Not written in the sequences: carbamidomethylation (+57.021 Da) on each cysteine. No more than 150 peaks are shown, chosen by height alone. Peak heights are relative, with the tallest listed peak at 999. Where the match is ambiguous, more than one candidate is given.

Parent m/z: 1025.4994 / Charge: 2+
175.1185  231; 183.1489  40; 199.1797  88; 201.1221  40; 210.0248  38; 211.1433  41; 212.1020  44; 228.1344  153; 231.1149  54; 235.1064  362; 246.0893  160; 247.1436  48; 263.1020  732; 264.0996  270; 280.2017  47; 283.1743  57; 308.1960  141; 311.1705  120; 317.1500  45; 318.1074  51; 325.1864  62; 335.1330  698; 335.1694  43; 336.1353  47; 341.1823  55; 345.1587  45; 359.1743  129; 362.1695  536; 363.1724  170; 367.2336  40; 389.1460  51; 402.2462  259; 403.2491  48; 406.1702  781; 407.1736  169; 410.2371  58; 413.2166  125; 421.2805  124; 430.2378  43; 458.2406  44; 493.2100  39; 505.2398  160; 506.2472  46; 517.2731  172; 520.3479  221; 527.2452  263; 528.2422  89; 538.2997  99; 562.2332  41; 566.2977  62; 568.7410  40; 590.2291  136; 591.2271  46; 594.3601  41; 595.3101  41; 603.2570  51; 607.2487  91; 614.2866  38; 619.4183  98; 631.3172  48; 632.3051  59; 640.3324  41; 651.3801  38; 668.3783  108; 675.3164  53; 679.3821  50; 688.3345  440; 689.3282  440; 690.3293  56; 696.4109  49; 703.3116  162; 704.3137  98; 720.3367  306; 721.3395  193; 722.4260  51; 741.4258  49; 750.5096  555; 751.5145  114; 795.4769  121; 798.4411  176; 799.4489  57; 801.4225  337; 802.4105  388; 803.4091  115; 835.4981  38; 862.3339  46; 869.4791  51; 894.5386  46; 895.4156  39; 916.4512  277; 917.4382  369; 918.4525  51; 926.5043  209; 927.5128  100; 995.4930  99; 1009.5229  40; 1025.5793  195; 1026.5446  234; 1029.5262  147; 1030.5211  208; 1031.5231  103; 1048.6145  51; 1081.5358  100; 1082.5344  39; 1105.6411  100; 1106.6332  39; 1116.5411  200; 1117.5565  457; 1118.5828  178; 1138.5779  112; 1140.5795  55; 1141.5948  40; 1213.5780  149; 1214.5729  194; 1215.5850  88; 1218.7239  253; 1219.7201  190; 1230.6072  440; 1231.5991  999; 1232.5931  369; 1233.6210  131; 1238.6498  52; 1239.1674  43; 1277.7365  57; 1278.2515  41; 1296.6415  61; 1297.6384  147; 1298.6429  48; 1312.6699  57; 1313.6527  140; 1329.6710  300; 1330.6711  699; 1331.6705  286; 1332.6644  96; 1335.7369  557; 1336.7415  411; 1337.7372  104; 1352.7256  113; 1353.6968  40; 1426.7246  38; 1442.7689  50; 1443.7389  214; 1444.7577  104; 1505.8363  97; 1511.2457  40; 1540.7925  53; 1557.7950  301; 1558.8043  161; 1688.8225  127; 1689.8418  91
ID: DFVMNLVNSLDIGN[+0.9840]DNIR
Reliability: fairly high
Runners-up: n/a
PTMs: deamidation on N14
Molecular formula: C87H140N24O31S
Precursor error: +0.3 ppm
Backbone bonds with an ion: 15 of 17
Source protein: Collagen alpha-3(VI) chain (COL6A3, P12111)
Residues: 660-677
Taxon: Homo sapiens
Observed mass: 2048.984 Da
Residues the ladder does not order: D1-F2, N16-I17
Annotated peaks:
| m/z | ion |
|---|---|
| 175.1185 | y1 |
| 201.1221 | int(SL) |
| 228.1344 | int(NL) |
| 231.1149 | int(VM) |
| 235.1064 | a2 |
| 246.0893 | int(MN) |
| 247.1436 | int(FV) |
| 263.1020 | b2 |
| 345.1587 | int(VMN) |
| 359.1743 | int(MNL) |
| 362.1695 | b3 |
| 363.1724 | b3 iso1 |
| 402.2462 | y3 |
| 403.2491 | y3 iso1 |
| 458.2406 | int(VMNL) |
| 493.2100 | b4 |
| 517.2731 | y4 |
| 590.2291 | b5-NH3 |
| 591.2271 | b5-NH3 iso1 |
| 607.2487 | b5 |
| 614.2866 | y5-H2O |
| 632.3051 | y5 |
| 689.3282 | y6 |
| 690.3293 | y6 iso1 |
| 703.3116 | b6-NH3 |
| 704.3137 | b6-NH3 iso1 |
| 720.3367 | b6 |
| 721.3395 | b6 iso1 |
| 802.4105 | y7 |
| 803.4091 | y7 iso1 |
| 917.4382 | y8 |
| 1030.5211 | y9 |
| 1031.5231 | y9 iso1 |
| 1116.5411 | b10-NH3 |
| 1117.5565 | y10 |
| 1213.5780 | y11-H2O |
| 1214.5729 | y11-NH3 |
| 1215.5850 | y11-NH3 iso1 |
| 1230.6072 | b11-H2O |
| 1231.5991 | y11 |
| 1232.5931 | y11 iso1 |
| 1312.6699 | y12-H2O |
| 1313.6527 | y12-NH3 |
| 1330.6711 | y12 |
| 1331.6705 | y12 iso1 |
| 1332.6644 | y12 iso2 |
| 1426.7246 | y13-NH3 |
| 1443.7389 | y13 |
| 1540.7925 | y14-NH3 |
| 1557.7950 | y14 |
| 1558.8043 | y14 iso1 |
| 1688.8225 | y15 |

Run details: The sample originates from Homo sapiens. Recorded for this sample: material: lung tissue; clinical group: lung adenocarcinoma tumor; method: nanoLC-MS/MS, Q Exactive Plus, data-dependent, label-free. The proteins were cleaved with trypsin. Dissociation method: HCD.